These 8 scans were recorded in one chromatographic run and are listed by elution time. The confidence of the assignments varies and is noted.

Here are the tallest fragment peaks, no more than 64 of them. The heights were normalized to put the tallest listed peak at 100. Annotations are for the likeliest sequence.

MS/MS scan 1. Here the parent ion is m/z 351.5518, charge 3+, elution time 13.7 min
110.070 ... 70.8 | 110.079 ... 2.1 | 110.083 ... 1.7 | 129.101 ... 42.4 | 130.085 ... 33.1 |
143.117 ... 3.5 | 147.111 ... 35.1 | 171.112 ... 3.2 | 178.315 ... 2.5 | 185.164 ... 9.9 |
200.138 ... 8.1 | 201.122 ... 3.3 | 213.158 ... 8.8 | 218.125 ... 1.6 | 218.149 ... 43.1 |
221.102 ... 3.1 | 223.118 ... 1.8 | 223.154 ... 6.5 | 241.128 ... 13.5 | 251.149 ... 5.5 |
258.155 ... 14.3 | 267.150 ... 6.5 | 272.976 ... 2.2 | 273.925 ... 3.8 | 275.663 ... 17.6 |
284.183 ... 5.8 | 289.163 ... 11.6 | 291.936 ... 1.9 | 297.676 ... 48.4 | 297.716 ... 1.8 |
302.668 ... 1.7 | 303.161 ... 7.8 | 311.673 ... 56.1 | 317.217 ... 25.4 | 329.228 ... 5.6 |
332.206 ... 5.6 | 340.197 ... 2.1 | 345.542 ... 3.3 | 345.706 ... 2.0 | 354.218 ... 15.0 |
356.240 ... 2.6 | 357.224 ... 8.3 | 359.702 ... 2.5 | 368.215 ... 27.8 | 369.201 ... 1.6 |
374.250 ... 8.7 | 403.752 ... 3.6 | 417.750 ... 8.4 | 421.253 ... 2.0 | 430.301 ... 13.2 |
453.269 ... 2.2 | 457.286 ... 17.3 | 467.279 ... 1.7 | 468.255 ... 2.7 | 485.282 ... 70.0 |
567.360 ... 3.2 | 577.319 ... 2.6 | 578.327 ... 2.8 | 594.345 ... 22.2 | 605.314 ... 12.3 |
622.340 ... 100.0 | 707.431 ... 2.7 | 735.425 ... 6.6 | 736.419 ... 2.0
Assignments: imm. H at 110.070; y1-H2O at 129.101; y1-NH3 at 130.085; int(VA-CO) at 143.117; y1 at 147.111; int(VA) at 171.112; int(IV-CO) at 185.164; y2-H2O at 200.138; y2-NH3 at 201.122; int(IV) at 213.158; y2 at 218.149; int(HI-CO) at 223.154; b2-NH3 at 241.128; int(HI) at 251.149; b2 at 258.155; y5(2+) at 284.183; b5-H2O(2+) at 302.668; b5-NH3(2+) at 303.161; b5(2+) at 311.673; y3 at 317.217; a3 at 329.228; b3-NH3 at 340.197; prec-NH3(3+) at 345.542; b3 at 357.224; b6-NH3(2+) at 359.702; b6(2+) at 368.215; b7(2+) at 417.750; int(HIVA) at 421.253; y4 at 430.301; b8(2+) at 453.269; a4 at 457.286; b4-NH3 at 468.255; b4 at 485.282; y5 at 567.360; a5 at 594.345; b5-NH3 at 605.314; b5 at 622.340; a6 at 707.431; b6 at 735.425
Best hit: TRVQHIVAK as its M+1 isotope (secure)
Chemical formula: C46H82N16O12

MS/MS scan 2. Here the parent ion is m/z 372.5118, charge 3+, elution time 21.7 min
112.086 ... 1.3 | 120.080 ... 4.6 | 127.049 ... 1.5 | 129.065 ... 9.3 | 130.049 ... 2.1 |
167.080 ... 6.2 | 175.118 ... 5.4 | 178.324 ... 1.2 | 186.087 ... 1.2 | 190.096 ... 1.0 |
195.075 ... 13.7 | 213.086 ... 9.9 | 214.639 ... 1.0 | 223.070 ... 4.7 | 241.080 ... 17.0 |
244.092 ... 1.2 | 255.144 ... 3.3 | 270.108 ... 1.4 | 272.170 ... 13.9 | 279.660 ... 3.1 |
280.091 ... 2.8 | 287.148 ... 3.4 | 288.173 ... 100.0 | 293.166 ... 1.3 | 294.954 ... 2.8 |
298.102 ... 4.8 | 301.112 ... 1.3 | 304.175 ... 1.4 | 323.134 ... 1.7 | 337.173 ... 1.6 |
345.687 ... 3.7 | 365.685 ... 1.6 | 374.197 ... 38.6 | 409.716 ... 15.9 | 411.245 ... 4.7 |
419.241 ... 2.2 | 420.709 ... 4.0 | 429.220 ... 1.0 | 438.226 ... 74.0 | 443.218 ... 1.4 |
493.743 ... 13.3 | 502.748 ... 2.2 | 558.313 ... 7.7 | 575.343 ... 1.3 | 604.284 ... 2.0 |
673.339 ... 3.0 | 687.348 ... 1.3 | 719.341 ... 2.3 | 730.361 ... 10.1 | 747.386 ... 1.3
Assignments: imm. R-NH3 at 112.086; imm. F at 120.080; int(GA) at 129.065; y1 at 175.118; int(GAG) at 186.087; a2 at 213.086; y3(2+) at 214.639; b2-H2O at 223.070; b2 at 241.080; int(AGD) at 244.092; y2-NH3 at 255.144; a3 at 270.108; y2 at 272.170; y4-NH3(2+) at 279.660; b3-H2O at 280.091; y4(2+) at 288.173; b3 at 298.102; int(GAGD) at 301.112; int(FR) at 304.175; y5-NH3(2+) at 337.173; y5(2+) at 345.687; y6-NH3(2+) at 365.685; y6(2+) at 374.197; y7(2+) at 409.716; y3-NH3 at 411.245; y8-H2O(2+) at 429.220; y8(2+) at 438.226; y9(2+) at 493.743; y4-NH3 at 558.313; y4 at 575.343; y5-NH3 at 673.339; y6-NH3 at 730.361; y6 at 747.386
Best hit: EE[Dehydrated]GAGDFRPR (favoured); else E[Dehydrated]EGAGDFRPR (outside chance)
The peaks do not settle the modification site.

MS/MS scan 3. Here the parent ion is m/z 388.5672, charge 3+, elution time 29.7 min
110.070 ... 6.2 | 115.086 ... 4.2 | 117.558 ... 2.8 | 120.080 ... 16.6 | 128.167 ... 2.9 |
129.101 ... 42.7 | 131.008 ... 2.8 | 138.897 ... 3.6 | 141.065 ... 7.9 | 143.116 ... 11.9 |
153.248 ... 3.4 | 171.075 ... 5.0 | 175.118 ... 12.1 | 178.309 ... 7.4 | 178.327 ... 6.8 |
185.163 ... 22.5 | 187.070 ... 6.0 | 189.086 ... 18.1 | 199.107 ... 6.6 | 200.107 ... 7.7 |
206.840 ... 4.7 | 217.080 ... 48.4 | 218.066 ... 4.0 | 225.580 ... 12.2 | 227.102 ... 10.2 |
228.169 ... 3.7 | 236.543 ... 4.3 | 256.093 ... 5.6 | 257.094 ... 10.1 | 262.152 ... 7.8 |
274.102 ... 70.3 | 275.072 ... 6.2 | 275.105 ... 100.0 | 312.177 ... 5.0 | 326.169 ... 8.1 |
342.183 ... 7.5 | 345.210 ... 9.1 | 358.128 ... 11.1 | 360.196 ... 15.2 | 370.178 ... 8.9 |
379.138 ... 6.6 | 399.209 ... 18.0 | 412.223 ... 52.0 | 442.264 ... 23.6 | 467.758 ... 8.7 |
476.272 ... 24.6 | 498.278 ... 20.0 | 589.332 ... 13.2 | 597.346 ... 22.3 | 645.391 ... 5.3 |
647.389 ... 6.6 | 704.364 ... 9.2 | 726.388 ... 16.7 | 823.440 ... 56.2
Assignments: imm. H at 110.070; y1 at 175.118; a2 at 185.163; y3(2+) at 200.107; y2 at 262.152; int(PEV) at 326.169; y3 at 399.209; y7(2+) at 412.223; y8-NH3(2+) at 467.758; y8(2+) at 476.272; y4 at 498.278; y5 at 597.346; y6 at 726.388; y7 at 823.440
Best hit: IVKPEVVHSR (secure)
Chemical formula: C52H90N16O14

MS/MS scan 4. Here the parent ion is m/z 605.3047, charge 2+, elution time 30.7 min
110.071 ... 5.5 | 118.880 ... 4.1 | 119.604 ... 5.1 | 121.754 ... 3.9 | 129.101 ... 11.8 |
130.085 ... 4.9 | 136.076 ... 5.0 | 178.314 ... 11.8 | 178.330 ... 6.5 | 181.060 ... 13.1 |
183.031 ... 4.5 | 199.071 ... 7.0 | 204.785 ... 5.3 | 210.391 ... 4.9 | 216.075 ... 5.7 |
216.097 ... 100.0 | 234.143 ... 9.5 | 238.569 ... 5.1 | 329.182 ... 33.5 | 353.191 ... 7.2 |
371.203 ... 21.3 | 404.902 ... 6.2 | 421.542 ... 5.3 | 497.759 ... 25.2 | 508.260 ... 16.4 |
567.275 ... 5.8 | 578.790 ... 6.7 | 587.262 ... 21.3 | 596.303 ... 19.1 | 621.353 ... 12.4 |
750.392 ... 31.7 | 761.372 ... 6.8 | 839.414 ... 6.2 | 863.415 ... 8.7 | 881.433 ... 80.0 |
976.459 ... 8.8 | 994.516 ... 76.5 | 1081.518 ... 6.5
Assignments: imm. H at 110.071; y1-H2O at 129.101; y1-NH3 at 130.085; b2-NH3 at 199.071; b2 at 216.097; y2 at 234.143; b3 at 329.182; y3-H2O at 353.191; y3 at 371.203; y8(2+) at 497.759; y4 at 508.260; prec-H2O(2+) at 596.303; y5 at 621.353; y6 at 750.392; b7 at 839.414; y7-H2O at 863.415; y7 at 881.433; b8 at 976.459; y8 at 994.516
Best hit: SQIMELHHSK (secure)
Chemical formula: C51H84N16O16S

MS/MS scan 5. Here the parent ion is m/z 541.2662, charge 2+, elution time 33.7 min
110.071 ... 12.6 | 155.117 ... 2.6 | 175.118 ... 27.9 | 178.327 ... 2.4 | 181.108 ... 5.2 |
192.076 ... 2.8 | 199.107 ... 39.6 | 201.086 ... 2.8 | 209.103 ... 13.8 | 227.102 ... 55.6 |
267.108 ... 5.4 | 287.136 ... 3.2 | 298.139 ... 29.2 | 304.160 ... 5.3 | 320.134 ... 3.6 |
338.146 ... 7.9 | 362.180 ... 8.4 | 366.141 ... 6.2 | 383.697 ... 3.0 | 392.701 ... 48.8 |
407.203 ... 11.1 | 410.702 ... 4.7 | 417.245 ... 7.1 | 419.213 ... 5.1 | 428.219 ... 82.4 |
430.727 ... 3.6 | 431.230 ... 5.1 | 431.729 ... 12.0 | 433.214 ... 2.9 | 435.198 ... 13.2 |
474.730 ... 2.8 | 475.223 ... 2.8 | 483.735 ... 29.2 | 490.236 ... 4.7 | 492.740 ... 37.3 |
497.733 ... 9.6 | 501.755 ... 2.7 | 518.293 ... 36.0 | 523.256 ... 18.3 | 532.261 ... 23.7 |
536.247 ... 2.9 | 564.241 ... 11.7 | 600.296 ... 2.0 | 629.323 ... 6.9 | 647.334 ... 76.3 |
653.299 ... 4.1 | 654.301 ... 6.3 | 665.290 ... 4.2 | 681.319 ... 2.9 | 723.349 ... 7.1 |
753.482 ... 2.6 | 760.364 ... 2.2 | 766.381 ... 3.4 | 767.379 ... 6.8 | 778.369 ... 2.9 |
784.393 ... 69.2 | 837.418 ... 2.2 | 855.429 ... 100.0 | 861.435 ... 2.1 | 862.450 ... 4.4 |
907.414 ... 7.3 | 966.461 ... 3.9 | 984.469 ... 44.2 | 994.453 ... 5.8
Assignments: imm. H at 110.071; y1 at 175.118; int(AH-CO) at 181.108; a2 at 199.107; int(EA) at 201.086; int(AH) at 209.103; b2 at 227.102; int(HE) at 267.108; y2-NH3 at 287.136; b3 at 298.139; y2 at 304.160; int(EAH-H2O) at 320.134; int(EAH) at 338.146; y6-H2O(2+) at 383.697; y6(2+) at 392.701; a4 at 407.203; y3 at 417.245; y7-H2O(2+) at 419.213; y7(2+) at 428.219; b4 at 435.198; y8-H2O(2+) at 483.735; y8(2+) at 492.740; y4 at 518.293; prec-H2O(2+) at 532.261; a5 at 536.247; b5 at 564.241; y5-H2O at 629.323; y5 at 647.334; b6 at 665.290; b7-H2O at 760.364; y6-H2O at 766.381; b7 at 778.369; y6 at 784.393; y7-H2O at 837.418; y7 at 855.429; b8 at 907.414; y8-H2O at 966.461; y8 at 984.469
Best hit: PEAHETIER (secure)
Chemical formula: C45H72N14O17

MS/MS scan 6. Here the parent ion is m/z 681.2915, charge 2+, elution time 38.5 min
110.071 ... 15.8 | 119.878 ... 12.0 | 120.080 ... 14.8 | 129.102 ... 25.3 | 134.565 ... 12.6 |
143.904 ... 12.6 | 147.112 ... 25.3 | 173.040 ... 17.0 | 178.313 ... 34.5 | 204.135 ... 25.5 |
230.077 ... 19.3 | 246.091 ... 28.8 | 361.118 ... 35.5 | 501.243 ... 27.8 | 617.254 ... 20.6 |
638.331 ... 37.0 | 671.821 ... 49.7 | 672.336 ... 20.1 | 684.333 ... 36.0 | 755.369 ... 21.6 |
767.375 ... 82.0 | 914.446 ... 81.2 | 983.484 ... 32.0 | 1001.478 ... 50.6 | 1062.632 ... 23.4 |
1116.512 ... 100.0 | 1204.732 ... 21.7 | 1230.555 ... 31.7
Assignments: imm. F at 120.080; int(ND) at 230.077; b2 at 246.091; b3 at 361.118; y8(2+) at 501.243; y5 at 638.331; y6 at 767.375; y7 at 914.446; y8 at 1001.478; y9 at 1116.512; y10 at 1230.555
Best hit: MNDSFETAYQR (secure)
Chemical formula: C57H84N16O21S

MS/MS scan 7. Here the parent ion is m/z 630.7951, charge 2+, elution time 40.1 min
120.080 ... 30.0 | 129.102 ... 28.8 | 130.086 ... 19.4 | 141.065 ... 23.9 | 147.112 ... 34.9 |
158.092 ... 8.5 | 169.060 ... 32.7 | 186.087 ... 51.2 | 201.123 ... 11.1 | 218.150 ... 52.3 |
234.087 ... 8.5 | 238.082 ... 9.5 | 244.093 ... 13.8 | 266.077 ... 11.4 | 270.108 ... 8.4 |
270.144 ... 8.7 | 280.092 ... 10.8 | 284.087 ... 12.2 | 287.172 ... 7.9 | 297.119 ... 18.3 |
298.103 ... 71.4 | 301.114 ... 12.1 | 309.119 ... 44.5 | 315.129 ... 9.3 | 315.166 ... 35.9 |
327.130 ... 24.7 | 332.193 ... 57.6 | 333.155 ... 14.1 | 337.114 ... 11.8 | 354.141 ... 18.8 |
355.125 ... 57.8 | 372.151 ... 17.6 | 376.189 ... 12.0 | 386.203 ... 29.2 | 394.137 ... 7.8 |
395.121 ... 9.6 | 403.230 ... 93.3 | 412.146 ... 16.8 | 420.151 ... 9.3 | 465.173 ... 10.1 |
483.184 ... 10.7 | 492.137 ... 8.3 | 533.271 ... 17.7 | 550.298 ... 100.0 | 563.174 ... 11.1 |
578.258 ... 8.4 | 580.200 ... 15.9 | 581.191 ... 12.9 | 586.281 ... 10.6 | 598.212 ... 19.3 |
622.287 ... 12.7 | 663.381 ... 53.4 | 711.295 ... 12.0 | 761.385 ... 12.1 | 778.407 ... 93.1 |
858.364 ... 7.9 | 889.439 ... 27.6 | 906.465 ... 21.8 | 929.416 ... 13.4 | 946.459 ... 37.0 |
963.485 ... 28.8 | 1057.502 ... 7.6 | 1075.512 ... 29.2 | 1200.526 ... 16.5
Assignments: imm. F at 120.080; y1-H2O at 129.102; y1-NH3 at 130.086; y1 at 147.112; a2 at 158.092; b2-NH3 at 169.060; b2 at 186.087; y2-NH3 at 201.123; y2 at 218.150; int(NE) at 244.093; int(GE[Dehydrated]D-H2O) at 266.077; int(GE[Dehydrated]D) at 284.087; b3-H2O at 297.119; b3-NH3 at 298.103; int(NEG) at 301.114; b3 at 315.129; y3-NH3 at 315.166; y3 at 332.193; int(FAN) at 333.155; b4-H2O at 354.141; b4-NH3 at 355.125; b4 at 372.151; int(DLF) at 376.189; y4-NH3 at 386.203; y4 at 403.230; int(NEGE[Dehydrated]) at 412.146; b5-H2O at 465.173; b5 at 483.184; y5-NH3 at 533.271; y5 at 550.298; b6-H2O at 580.200; b6 at 598.212; prec-NH3(2+) at 622.287; y6 at 663.381; b7 at 711.295; y7-NH3 at 761.385; y7 at 778.407; b8 at 858.364; y8 at 889.439; y9 at 946.459; y10-H2O at 1057.502; y10 at 1075.512
Best hit: ANEGE[Dehydrated]DLFANAK (probable)
Chemical formula: C54H81N15O20

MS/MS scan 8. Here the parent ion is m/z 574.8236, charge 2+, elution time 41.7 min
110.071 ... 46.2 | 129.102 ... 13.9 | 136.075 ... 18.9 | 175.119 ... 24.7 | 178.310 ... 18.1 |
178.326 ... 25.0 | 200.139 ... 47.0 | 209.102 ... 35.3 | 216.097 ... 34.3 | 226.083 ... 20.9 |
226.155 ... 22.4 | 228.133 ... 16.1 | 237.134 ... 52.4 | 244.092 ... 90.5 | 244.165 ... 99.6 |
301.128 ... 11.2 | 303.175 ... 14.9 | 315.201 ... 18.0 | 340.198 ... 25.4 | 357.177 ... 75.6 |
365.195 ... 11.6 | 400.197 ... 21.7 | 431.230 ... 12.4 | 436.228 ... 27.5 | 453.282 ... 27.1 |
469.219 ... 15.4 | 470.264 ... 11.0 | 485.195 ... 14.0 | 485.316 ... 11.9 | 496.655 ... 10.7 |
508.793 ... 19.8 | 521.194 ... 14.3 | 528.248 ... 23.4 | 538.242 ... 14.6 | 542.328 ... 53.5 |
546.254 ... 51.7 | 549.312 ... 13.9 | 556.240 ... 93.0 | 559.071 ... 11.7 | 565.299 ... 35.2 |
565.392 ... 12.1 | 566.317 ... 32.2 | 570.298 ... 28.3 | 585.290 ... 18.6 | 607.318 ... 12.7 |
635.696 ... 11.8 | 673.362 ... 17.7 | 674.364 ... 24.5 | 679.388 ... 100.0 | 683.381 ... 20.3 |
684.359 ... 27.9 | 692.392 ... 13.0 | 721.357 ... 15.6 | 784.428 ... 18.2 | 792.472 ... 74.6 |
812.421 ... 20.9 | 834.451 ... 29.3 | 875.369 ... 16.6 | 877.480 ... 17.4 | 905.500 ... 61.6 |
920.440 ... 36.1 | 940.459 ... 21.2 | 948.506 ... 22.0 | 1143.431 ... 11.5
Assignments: imm. H at 110.071; y1-H2O at 129.102; a2 at 216.097; b2-H2O at 226.083; y2-H2O at 226.155; int(GGI) at 228.133; b2 at 244.092; y2 at 244.165; y3 at 315.201; y7(2+) at 340.198; b3 at 357.177; int(LHGG) at 365.195; y9(2+) at 453.282; b4 at 470.264; y5 at 485.316; y10-H2O(2+) at 508.793; y6 at 542.328; prec-NH3(2+) at 566.317; b5 at 607.318; y7 at 679.388; b7 at 721.357; y8 at 792.472; b8 at 834.451
Best hit: NELLHGGIAPK (secure)
Chemical formula: C51H85N15O15

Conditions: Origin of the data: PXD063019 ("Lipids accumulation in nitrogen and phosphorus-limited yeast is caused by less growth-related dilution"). Organisms in this study: Yarrowia lipolytica and Rhodotorula toruloides. Digestion: trypsin. Method used for fragmentation: HCD.